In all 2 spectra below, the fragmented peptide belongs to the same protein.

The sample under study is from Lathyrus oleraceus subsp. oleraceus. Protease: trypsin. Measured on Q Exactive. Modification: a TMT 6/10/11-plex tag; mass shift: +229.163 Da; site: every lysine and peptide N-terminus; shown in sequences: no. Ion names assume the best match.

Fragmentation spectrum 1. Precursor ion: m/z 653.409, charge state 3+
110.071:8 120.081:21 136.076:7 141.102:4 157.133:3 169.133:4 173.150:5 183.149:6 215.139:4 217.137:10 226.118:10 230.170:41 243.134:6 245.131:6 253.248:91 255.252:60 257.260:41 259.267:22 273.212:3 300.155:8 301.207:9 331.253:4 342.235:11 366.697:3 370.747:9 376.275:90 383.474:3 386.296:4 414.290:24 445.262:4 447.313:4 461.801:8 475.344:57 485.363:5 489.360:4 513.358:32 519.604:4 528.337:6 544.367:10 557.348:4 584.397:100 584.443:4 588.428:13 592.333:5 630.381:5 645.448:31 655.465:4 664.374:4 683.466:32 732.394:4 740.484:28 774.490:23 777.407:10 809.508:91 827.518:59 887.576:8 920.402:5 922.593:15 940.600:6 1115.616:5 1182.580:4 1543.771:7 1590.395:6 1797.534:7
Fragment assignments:
y1 +K	376.28
y2 +V	475.34
y3 +L	588.43
y4 +G	645.45
y5 +E	774.49
y6 +L	887.58
b1 +A	301.21
b2 +L	414.29
b3 +V	513.36
b4 +A	584.40
b5 +V	683.47
b6 +G	740.48
b7 +S	827.52
b8 +L	940.60
y8-H2O 2+	557.35
b7-H2O	809.51
b8-H2O	922.59
a1	273.21
a2	386.30
a3	485.36
int LE-CO	215.14
int LM-CO	217.14
int LE	243.13
int LM	245.13
int LEG	300.16
tag ion	230.17
Suggested sequence: ALVAVGSLMLEGLVK (99%)

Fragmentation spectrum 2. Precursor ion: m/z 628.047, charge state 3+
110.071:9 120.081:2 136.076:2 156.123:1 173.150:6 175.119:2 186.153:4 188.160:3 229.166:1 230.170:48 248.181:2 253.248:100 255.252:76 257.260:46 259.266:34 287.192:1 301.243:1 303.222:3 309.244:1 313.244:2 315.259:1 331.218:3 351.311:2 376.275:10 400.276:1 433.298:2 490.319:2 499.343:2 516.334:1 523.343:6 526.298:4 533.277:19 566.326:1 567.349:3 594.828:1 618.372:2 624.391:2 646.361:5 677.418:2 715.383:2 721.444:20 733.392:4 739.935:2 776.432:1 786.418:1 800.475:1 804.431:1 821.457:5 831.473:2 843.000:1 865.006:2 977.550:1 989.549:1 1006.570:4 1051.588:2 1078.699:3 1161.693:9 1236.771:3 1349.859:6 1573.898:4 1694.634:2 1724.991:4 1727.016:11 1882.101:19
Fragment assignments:
y1 +K	376.28
y2 +F	523.34
y3 +T	624.39
y4 +P	721.44
y5 +K	1078.70
y7 +SA	1236.77
y8 +I	1349.86
b1 +T	331.22
b3 +SD	533.28
b4 +I	646.36
b5 +S	733.39
b6 +A	804.43
b7 +K	1161.69
b5-H2O	715.38
b6-H2O	786.42
a1	303.22
a6	776.43
imm F	120.08
tag ion	230.17
Suggested sequence: TSDISAKPTFK (99%)

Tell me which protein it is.
Phospholipase A-2-activating protein (KIW84_074342, A0A9D4ZXX3, Pisum sativum).

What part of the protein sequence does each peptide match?
TSDISAKPTFK (470-480), ALVAVGSLMLEGLVK (704-718).

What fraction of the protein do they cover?
They cover 3% of the protein, 26 of its 755 residues.